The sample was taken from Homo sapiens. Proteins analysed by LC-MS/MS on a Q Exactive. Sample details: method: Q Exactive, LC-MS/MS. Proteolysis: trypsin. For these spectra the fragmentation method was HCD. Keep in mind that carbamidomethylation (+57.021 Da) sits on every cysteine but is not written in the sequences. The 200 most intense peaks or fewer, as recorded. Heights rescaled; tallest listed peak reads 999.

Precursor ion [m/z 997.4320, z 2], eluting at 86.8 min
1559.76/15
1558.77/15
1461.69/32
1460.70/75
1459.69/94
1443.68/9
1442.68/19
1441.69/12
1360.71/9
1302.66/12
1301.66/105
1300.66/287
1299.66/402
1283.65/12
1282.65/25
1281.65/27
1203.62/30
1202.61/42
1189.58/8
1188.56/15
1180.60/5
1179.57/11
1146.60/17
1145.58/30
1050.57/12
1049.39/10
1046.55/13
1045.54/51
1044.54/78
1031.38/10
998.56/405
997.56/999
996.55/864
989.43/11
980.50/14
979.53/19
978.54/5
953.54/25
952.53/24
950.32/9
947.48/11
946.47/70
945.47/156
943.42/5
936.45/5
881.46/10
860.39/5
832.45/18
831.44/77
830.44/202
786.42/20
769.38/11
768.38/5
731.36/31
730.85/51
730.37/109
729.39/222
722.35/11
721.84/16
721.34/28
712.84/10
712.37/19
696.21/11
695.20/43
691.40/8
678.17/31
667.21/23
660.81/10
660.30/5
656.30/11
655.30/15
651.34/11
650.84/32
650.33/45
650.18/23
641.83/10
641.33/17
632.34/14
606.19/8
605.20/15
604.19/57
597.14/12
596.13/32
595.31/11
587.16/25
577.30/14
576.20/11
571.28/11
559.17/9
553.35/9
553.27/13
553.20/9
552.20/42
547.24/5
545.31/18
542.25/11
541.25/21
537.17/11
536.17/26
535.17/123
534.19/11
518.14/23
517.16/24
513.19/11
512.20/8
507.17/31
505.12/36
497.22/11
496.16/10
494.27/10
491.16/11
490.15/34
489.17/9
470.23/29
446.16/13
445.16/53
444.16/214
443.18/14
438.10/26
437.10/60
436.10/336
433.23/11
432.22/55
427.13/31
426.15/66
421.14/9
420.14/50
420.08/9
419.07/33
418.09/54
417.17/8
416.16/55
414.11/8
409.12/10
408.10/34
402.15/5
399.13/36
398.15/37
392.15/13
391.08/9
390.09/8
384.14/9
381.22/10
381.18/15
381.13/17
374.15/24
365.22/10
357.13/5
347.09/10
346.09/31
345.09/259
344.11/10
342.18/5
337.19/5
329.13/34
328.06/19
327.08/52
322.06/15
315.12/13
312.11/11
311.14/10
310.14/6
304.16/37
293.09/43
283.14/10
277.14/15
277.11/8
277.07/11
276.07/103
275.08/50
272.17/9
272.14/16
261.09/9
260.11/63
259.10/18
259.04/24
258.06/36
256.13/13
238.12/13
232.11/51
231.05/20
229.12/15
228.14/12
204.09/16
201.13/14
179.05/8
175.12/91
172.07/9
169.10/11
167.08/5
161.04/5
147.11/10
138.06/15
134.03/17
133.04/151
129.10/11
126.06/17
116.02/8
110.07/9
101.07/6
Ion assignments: 175.12 (y1) | 304.16 (y2) | 432.22 (y3) | 545.31 (y4) | 632.34 (y5) | 729.39 (y6) | 830.44 (y7) | 945.47 (y8) | 1044.54 (y9) | 1145.58 (y10) | 1202.61 (y11) | 1299.66 (y12) | 650.33 (y12++) | 1459.69 (y13) | 1558.77 (y14) | 276.07 (b2) | 436.10 (b3) | 535.17 (b4) | 695.20 (b5) | 950.32 (b8) | 1049.39 (b9) | 712.37 (y6-NH3) | 1281.65 (y12-H2O) | 641.33 (y12-H2O++) | 1441.69 (y13-H2O) | 1442.68 (y13-NH3) | 721.34 (y13-H2O++) | 258.06 (b2-H2O) | 259.04 (b2-NH3) | 418.09 (b3-H2O) | 419.07 (b3-NH3) | 517.16 (b4-H2O) | 518.14 (b4-NH3) | 678.17 (b5-NH3) | 1031.38 (b9-H2O) | 133.04 (a1) | 408.10 (a3) | 507.17 (a4) | 667.21 (a5) | 201.13 (TV internal) | 232.11 (CV-CO internal) | 238.12 (PGT-H2O internal) | 256.13 (PGT internal) | 260.11 (CV internal) | 315.12 (CPG internal) | 416.16 (CPGT internal) | 420.14 (CVC internal) | 470.23 (PGTVD internal) | 571.28 (PGTVDT internal) | 101.07 (Q immonium) | 277.07 (b2 iso1) | 417.17 (CPGT internal iso1) | 433.23 (y3 iso1) | 437.10 (b3 iso1) | 536.17 (b4 iso1) | 641.83 (y12-H2O++ iso1) | 650.84 (y12++ iso1) | 651.34 (y12++ iso2) | 721.84 (y13-H2O++ iso1) | 722.35 (y13-H2O++ iso2) | 831.44 (y7 iso1) | 832.45 (y7 iso2) | 946.47 (y8 iso1) | 947.48 (y8 iso2) | 1045.54 (y9 iso1) | 1203.62 (y11 iso1) | 1282.65 (y12-H2O iso1) | 1283.65 (y12-H2O iso2) | 1300.66 (y12 iso1) | 1301.66 (y12 iso2) | 1302.66 (y12 iso3) | 1443.68 (y13-NH3 iso1) | 1460.70 (y13 iso1) | 1461.69 (y13 iso2) | 1559.76 (y14 iso1)
Match: CN[Deamidated]CVCPGTVDTPSLQER
Estimated probability: 0.99
Calculated mass: 1992.8339 Da | Mass error: +7.8 ppm | Intensity explained: 46% | Species: Homo sapiens | Residues whose order the peaks leave open: C1-N2